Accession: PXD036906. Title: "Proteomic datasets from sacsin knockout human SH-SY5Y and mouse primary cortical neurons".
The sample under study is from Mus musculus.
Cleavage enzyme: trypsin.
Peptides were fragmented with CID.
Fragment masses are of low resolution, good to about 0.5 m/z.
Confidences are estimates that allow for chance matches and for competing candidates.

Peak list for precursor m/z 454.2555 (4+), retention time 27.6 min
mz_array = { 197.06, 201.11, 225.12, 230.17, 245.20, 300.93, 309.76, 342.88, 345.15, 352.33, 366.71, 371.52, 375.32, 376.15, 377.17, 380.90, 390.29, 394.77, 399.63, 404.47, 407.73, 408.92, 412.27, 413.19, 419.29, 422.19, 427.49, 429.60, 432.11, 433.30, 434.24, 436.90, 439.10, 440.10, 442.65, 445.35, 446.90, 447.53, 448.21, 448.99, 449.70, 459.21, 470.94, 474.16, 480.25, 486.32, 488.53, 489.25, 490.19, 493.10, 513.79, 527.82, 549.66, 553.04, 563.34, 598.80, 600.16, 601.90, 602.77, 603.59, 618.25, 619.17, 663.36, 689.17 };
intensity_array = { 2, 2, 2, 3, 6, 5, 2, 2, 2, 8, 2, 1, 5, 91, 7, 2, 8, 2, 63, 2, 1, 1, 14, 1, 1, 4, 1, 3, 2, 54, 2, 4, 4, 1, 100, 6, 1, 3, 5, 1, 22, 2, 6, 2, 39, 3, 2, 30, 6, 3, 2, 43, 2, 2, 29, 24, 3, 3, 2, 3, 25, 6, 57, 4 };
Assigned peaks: 376.15: y1; 377.17: y1 iso1; 399.63: b8(3+); 442.65: b9(3+); 480.25: b10(3+); 489.25: y2; 490.19: y2 iso1; 527.82: b6(2+); 563.34: b7(2+); 598.80: b8(2+); 618.25: y3; 619.17: y3 iso1; 663.36: b9(2+)
Candidate sequences:
1. [TMT6plex]-LC[Carbamidomethyl]REEHAAELK[TMT6plex]	99%
Modifications: a TMT 6/10/11-plex tag on the N-terminus, carbamidomethylation on C2 and a TMT 6/10/11-plex tag on K11; Molecular formula: C72[13C]8H134N20[15N]2O23S; Precursor mass error: +0.4 ppm; Intensity explained: 69%; Bond coverage: 5 of 10; Protein's organism: Mus musculus; Residues whose order the peaks leave open: L1-H6